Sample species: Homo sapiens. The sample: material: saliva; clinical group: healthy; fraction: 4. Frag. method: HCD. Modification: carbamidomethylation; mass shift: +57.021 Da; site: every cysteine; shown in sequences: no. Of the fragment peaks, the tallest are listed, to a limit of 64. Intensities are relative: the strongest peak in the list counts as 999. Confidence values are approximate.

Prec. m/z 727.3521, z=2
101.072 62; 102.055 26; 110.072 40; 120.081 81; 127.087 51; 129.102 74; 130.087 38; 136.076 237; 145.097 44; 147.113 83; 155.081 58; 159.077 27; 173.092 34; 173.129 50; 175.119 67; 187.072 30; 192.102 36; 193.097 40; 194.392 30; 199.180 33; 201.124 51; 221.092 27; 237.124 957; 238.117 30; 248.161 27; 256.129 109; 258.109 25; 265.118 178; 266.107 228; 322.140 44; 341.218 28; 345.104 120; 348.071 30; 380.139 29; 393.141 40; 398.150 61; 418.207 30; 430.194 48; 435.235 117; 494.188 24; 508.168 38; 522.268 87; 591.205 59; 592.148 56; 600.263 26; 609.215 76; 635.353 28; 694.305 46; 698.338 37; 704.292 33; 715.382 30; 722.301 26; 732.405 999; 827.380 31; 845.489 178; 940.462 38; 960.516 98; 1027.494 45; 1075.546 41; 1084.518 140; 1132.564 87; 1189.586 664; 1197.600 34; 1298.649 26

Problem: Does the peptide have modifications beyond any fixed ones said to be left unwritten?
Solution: No.

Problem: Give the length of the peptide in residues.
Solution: 13 amino acid residues.

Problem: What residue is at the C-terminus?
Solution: R, arginine.

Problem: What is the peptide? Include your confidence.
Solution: TYGGDDIPLSPYR
How sure: very high, 99%

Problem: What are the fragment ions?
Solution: {"y1": 175.119, "y3": 435.235, "y4": 522.268, "y5": 635.353, "y6": 732.405, "y7": 845.489, "y8": 960.516, "y9": 1075.546, "y10": 1132.564, "y11": 1189.586, "b2": 265.118, "b3": 322.140, "b5": 494.188, "b6": 609.215, "b7": 722.301, "y3-NH3": 418.207, "y6-NH3": 715.382, "b6-H2O": 591.205, "b7-H2O": 704.292, "a2": 237.124, "a7": 694.305, "internal LS-CO": 173.129, "internal YG-CO": 193.097, "internal LS": 201.124, "internal YG": 221.092, "internal GGDD": 345.104, "internal YGGD": 393.141, "Imm-Y": 136.076}

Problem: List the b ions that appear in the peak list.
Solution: b2, b3, b5, b6 and b7.

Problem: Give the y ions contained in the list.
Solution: y1, y3, y4, y5, y6, y7, y8, y9, y10 and y11.